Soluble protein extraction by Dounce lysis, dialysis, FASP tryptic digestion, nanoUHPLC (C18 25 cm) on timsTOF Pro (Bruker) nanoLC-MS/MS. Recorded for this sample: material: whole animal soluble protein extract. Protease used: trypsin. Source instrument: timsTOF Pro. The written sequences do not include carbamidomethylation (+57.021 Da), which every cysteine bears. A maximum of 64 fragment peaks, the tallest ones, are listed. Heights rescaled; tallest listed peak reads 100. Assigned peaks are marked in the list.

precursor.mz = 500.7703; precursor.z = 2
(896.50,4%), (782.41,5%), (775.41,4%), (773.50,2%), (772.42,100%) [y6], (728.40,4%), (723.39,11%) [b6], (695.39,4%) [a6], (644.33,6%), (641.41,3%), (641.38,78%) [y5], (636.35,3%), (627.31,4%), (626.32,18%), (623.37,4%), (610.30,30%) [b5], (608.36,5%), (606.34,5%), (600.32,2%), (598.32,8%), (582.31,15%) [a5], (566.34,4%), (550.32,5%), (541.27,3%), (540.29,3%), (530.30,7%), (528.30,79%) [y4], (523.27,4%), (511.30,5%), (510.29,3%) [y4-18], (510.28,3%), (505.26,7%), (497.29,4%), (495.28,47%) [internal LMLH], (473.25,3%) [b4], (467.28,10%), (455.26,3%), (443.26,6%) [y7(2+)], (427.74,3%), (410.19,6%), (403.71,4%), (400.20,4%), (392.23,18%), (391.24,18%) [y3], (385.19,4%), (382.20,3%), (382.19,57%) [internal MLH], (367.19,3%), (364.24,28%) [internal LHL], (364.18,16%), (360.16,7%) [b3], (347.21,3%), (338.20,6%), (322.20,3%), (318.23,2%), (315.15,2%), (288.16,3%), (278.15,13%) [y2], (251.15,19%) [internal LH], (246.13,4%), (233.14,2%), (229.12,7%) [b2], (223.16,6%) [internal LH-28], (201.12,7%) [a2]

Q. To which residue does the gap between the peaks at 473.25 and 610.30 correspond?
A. The spacing comes out at 137.05. That corresponds to histidine (H), residue mass 137.06.

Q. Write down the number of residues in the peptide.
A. It has 8 residues.

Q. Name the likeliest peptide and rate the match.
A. DLMLHLMK
Confidence in the match: 0.99
Runners-up: none in contention